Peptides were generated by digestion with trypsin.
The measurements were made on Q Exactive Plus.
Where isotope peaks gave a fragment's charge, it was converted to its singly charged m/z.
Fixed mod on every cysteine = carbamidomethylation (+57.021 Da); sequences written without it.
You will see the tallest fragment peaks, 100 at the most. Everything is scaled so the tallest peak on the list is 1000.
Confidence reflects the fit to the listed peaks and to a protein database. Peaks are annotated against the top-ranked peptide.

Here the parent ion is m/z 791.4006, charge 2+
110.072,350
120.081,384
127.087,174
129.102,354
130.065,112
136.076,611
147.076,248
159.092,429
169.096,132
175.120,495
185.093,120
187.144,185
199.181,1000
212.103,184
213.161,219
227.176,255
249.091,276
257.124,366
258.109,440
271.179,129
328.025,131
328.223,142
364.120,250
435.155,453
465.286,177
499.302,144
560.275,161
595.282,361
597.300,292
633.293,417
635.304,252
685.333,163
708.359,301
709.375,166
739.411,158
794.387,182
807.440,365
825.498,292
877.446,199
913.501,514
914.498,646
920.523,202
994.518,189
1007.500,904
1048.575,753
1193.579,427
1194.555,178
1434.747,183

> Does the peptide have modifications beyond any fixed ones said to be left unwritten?
The answer is yes: oxidation on M1.

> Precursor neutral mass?
Using (m/z − 1.00728) × 2, the mass is 1580.787 Da.

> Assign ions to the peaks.
595.282	y(5)
708.359	y(6)
807.440	y(7)
920.523	y(8)
1048.575	y(10)
1434.747	y(14)
249.091	b(2)
364.120	b(3)
435.155	b(4)
129.102	y(1)-H2O
709.375	y(14)-NH3(2+)
185.093	b(2)-CH4SO
136.076	Y immonium

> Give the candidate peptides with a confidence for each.
M[Oxidation]TDAVGALVLGNNYK
Posterior probability: 0.99

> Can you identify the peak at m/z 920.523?
m/z 920.523 represents y(8), namely the last 8 residues (LVLGNNYK), charge 1+.